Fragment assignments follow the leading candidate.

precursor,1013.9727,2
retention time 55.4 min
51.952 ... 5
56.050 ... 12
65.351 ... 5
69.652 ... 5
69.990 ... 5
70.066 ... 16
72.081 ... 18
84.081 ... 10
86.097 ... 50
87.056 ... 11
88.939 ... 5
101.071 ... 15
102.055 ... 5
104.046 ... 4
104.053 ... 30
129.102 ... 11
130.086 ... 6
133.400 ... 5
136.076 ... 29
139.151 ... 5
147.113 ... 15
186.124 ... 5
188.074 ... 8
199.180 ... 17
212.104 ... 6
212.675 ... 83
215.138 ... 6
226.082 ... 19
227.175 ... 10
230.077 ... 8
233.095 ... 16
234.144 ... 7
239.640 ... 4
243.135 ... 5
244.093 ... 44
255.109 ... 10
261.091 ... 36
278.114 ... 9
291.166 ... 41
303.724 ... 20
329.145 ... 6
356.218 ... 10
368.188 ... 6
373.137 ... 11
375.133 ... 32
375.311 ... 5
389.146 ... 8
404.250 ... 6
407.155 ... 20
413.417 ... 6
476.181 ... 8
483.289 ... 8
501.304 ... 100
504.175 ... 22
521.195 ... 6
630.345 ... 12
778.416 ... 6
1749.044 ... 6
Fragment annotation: 70.066 = immonium P; 72.081 = immonium V; 84.081 = immonium K-NH3; 86.097 = immonium L/I; 87.056 = immonium N; 101.071 = immonium Q; 102.055 = immonium E; 104.053 = immonium M; 129.102 = y(1)-H2O; 130.086 = y(1)-NH3; 136.076 = immonium Y; 147.113 = y(1); 215.138 = int(EI-CO); 226.082 = int(EN-H2O); 233.095 = a(2); 234.144 = y(2); 243.135 = int(EI); 244.093 = int(EN); 261.091 = b(2); 278.114 = int(YN); 291.166 = y(3); 373.137 = int(ENE); 375.133 = b(3); 389.146 = int(NEY-H2O); 404.250 = y(4); 407.155 = int(NEY); 476.181 = a(4); 483.289 = y(5)-H2O; 501.304 = y(5); 504.175 = b(4); 521.195 = int(NEYN); 630.345 = y(6)
Candidate sequences:
1. MENEYNVEIQFEPIGSK [99%]
Elemental formula: C89H135N21O31S
Monoisotopic mass: 2025.9354 Da
Precursor error: -2.2 ppm
Matched intensity: 70%
Backbone bonds with an ion: 9 of 16
From protein: Peptide chain release factor 3 (prfC, A0A3F3HHJ4)
Residues: 432-448
Neutral mass: 2025.931 Da
Order not shown by the fragments: M1-E2, Y5-F11

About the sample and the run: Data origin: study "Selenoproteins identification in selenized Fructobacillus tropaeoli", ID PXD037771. The sample comes from Fructobacillus tropaeoli. The sample: strain: CRL 2034; material: cell-free extract; medium: MRSf; time: 24 h growth; extract: size-exclusion chromatography selenium peak fraction, trypsin digest. The digest was prepared with trypsin. Note that the data were acquired on Q Exactive HF with HCD fragmentation.